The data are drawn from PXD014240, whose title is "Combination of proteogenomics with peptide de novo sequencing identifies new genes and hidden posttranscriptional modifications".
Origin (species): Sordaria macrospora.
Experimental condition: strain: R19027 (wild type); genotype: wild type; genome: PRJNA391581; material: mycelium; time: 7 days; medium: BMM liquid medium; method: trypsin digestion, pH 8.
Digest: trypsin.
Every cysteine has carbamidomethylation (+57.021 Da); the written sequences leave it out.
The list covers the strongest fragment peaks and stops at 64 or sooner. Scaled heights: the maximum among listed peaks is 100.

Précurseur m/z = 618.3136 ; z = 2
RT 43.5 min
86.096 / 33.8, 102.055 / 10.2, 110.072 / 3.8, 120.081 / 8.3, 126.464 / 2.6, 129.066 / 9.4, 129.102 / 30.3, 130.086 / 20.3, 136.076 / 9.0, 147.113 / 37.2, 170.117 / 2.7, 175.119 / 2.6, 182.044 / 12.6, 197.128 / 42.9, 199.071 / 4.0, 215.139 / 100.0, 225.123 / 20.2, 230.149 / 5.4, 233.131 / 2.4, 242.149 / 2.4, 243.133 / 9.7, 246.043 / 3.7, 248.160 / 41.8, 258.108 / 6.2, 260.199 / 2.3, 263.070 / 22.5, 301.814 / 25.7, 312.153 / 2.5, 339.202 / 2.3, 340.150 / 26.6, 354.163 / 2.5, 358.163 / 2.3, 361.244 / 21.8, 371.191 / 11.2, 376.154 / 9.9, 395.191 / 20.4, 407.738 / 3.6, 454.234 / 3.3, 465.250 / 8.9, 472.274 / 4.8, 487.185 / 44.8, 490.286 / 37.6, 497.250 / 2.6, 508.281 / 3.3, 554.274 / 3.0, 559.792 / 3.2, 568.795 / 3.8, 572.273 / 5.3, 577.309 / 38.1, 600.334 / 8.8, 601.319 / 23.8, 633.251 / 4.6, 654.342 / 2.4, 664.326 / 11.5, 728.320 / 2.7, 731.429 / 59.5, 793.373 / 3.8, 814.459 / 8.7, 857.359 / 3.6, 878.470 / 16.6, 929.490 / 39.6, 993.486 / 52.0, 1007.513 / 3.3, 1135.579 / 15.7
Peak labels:
y1 +K 147.113
y2 +T 248.160
y3 +L 361.244
y4 +E 490.286
y6 +LQ 731.429
y7 +M(ox) 878.470
y8 +D 993.486
y8(2+) 497.250
b2 +EI 243.133
b3 +D 358.163
y1-18 129.102
y1-17 130.086
y2-18 230.149
y4-18 472.274
y5-18 600.334
y5-17 601.319
y8-64 929.490
y8-64(2+) 465.250
b2-18 225.123
b3-18 340.150
b4-18 487.185
b6-18 728.320
a1 102.055
a2 215.139
LQ internal 242.149
QE internal 258.108
DM(ox) internal 263.070
LQE internal 371.191
IDM(ox) internal 376.154
immonium L/I 86.096
Top hit: EIDM(ox)LQELTK
Confidence in the match: near certain, 99%
Chemical formula: C52H90N12O20S
Calculated monoisotopic mass: 1234.6115 Da
Backbone bonds with an ion: 7 of 9
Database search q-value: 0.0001
Taxon: Sordaria macrospora
Precursor neutral mass: 1234.613 Da